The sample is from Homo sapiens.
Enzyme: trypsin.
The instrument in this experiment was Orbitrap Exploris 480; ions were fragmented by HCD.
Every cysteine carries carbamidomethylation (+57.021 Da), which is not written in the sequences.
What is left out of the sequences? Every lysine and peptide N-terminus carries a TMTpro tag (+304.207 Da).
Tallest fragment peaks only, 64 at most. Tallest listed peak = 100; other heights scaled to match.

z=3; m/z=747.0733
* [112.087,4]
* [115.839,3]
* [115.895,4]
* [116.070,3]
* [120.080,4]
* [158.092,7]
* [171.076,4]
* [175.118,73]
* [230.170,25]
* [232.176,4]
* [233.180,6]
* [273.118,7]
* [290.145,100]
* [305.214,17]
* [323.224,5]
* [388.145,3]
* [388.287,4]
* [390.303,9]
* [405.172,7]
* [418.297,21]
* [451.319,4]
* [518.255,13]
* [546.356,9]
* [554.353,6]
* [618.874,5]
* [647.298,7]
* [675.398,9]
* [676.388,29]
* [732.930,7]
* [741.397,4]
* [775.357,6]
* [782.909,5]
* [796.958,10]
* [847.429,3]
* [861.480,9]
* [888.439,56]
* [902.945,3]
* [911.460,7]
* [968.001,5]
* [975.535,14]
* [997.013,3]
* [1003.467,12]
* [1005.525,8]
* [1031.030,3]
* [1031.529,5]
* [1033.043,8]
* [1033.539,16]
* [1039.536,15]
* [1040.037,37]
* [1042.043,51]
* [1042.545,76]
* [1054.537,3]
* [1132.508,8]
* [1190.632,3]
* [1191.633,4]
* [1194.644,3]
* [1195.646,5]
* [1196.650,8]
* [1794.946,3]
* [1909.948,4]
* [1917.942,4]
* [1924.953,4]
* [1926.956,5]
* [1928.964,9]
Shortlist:
- LQEKEDLQELN[+0.9840]DR (almost certain)
Modifications: deamidation on N11
Monoisotopic mass: 2238.1989 Da
Mass error: -0.4 ppm
Explained intensity: 60%
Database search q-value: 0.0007
Protein match: Prelamin-A/C (LMNA, P02545)
Residues: 29-41
Annotated peaks: 112.087 [imm. R-NH3] | 158.092 [y1-NH3] | 175.118 [y1] | 273.118 [y2-NH3] | 290.145 [y2] | 305.214 [whole tag] | 388.145 [y3-NH3] | 390.303 [a1] | 405.172 [y3] | 418.297 [b1] | 518.255 [y4] | 546.356 [b2] | 554.353 [b4^2] | 618.874 [b5^2] | 647.298 [y5] | 675.398 [b3] | 676.388 [b6^2] | 732.930 [b7^2] | 741.397 [precursor-NH3^3] | 775.357 [y6] | 782.909 [y10^2] | 796.958 [b8^2] | 847.429 [y11^2] | 861.480 [b9^2] | 888.439 [y7] | 902.945 [y12-NH3^2] | 911.460 [y12^2] | 975.535 [b11^2] | 1003.467 [y8] | 1033.043 [b12^2] | 1033.539 [b12^2 iso1] | 1132.508 [y9]